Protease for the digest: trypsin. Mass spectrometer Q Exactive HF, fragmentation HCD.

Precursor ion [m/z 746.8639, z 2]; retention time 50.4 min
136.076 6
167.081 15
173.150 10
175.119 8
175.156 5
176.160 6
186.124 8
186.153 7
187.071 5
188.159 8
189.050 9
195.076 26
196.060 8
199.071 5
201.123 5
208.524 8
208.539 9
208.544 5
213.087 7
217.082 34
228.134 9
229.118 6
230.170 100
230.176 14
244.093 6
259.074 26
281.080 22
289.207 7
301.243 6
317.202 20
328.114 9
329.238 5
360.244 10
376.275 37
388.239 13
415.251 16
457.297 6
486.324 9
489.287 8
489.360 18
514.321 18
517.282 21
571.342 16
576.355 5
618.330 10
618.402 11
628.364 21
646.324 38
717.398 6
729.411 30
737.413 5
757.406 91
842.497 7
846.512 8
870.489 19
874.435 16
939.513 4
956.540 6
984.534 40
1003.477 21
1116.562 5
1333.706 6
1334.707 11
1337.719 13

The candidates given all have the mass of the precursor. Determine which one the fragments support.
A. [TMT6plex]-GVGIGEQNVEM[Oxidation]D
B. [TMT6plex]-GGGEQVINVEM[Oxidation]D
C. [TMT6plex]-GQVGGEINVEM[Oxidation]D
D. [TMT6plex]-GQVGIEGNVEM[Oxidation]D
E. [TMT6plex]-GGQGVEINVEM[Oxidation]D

C
The matched b and y ions number 3 for A, 4 for B, 8 for C, 6 for D and 5 for E.

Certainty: secure, 99%
Explained peaks:
281.080 y_2
415.251 b_2
514.321 b_3
571.342 b_4
628.364 b_5
757.406 b_6
870.489 b_7
984.534 b_8
217.082 y_2-CH4SO
486.324 a_3
729.411 a_6
842.497 a_7
956.540 a_8
244.093 int. GGE
230.170 intact tag